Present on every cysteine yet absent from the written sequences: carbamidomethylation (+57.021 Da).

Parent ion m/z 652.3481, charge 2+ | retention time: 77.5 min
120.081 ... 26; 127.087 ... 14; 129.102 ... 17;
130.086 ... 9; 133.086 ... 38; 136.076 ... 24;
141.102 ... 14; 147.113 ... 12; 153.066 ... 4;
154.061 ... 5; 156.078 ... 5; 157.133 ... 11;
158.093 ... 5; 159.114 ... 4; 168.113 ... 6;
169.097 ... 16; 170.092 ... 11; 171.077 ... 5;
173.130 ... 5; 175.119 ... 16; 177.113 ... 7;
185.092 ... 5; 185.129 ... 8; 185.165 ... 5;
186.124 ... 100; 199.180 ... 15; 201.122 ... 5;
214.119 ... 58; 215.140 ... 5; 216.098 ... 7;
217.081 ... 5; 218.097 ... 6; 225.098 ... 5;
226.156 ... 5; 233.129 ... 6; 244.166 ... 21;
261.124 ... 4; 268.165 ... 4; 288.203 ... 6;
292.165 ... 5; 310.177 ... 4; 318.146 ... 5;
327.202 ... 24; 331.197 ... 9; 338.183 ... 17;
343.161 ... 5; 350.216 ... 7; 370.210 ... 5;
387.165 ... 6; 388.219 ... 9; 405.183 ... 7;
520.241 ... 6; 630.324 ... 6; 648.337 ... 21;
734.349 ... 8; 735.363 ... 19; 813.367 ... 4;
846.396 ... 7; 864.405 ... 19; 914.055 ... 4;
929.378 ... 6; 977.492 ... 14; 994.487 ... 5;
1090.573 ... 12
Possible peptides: {"NVLIESPYGSPK": "secure"}
Modified residues: none; Formula: C59H94N14O19; Calculated monoisotopic mass: 1302.6820 Da; Error: -0.2 ppm; Bonds covered: 9 of 11; Protein match: Chaperonin (HSP60, A0A8H4MKX3); Residues: 70-81; Taxon: Aspergillus fumigatus; Neutral mass: 1302.682 Da; Order taken from the database: N1-V2, P7-Y8
Annotation:
a2: 186.124
b2: 214.119
immonium Y: 136.076
b3: 327.202
y6: 648.337
y2: 244.166
y8: 864.405
y7: 735.363
y1-H2O: 129.102
y9: 977.492
y1: 147.113
y10: 1090.573
y1-NH3: 130.086
y3: 331.197
y4: 388.219
y8-H2O: 846.396
y6-H2O: 630.324
internal-PY-CO: 233.129
internal-SP: 185.092
internal-ES: 217.081
y2-H2O: 226.156
internal-PYG: 318.146
y4-H2O: 370.210
internal-PY: 261.124
b3-NH3: 310.177

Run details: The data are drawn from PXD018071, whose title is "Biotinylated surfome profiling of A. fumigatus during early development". The sample was sourced from Aspergillus fumigatus CEA10. Conditions of this sample: strain: CEA10; extract: SDS buffer extract. Enzyme used for proteolysis: trypsin. For these measurements the instrument was Q Exactive HF.